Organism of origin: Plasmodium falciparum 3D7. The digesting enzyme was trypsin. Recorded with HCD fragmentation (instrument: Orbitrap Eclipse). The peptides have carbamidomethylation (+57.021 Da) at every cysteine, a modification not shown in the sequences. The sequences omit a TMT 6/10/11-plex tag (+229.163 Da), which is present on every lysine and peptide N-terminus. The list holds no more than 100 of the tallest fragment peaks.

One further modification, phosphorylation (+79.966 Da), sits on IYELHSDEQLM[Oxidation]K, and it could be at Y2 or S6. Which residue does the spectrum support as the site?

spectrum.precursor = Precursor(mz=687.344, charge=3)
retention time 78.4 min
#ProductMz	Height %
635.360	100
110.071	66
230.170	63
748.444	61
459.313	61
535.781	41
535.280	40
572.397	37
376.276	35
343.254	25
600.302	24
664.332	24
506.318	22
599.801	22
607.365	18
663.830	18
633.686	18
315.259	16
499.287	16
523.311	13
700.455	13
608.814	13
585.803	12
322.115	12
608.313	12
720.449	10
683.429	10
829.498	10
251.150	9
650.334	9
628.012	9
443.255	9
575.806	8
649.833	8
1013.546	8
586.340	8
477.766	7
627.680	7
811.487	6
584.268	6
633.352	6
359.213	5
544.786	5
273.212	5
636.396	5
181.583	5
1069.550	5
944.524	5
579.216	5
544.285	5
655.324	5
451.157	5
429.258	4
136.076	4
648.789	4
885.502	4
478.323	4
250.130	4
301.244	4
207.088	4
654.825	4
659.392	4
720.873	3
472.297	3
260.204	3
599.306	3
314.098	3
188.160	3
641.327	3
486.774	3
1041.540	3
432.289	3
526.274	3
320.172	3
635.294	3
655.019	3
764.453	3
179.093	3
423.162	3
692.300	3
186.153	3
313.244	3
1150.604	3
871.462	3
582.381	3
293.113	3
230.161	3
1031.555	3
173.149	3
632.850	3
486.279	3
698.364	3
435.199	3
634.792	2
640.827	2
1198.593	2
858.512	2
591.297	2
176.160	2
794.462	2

It sits on S6: IYELHS[Phospho]DEQLM[Oxidation]K. With the modification on S6 there is a fit to b2+ at 506.318, b3+ at 635.360 and b4+ at 748.444; with it on Y2 there is not.

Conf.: 0.99
Marked peaks: 635.36 -> b3+, 110.07 -> imm. H, 230.17 -> intact tag, 748.44 -> b4+, 459.31 -> y2-CH4SO+, 535.78 -> b7-H3PO4++ M+1, 535.28 -> b7-H3PO4++, 572.40 -> y3-CH4SO+, 376.28 -> y1+, 343.25 -> b1+, 600.30 -> b8-H3PO4++ M+1, 664.33 -> b9-H3PO4++ M+1, 506.32 -> b2+, 599.80 -> b8-H3PO4++, 607.37 -> a3+, 663.83 -> b9-H3PO4++, 315.26 -> a1+, 523.31 -> y2+, 700.46 -> y4-CH4SO+, 720.45 -> a4+, 829.50 -> y5-CH4SO+, 251.15 -> internal-LH, 443.26 -> b5++, 477.77 -> b6-H3PO4++, 584.27 -> b7++, 636.40 -> y3+, 1069.55 -> b7-H3PO4+, 944.52 -> y6-CH4SO+, 136.08 -> imm. Y, 648.79 -> b8++, 885.50 -> b5+, 478.32 -> a2+, 764.45 -> y4+, 293.11 -> internal-YE, 1198.59 -> b8-H3PO4+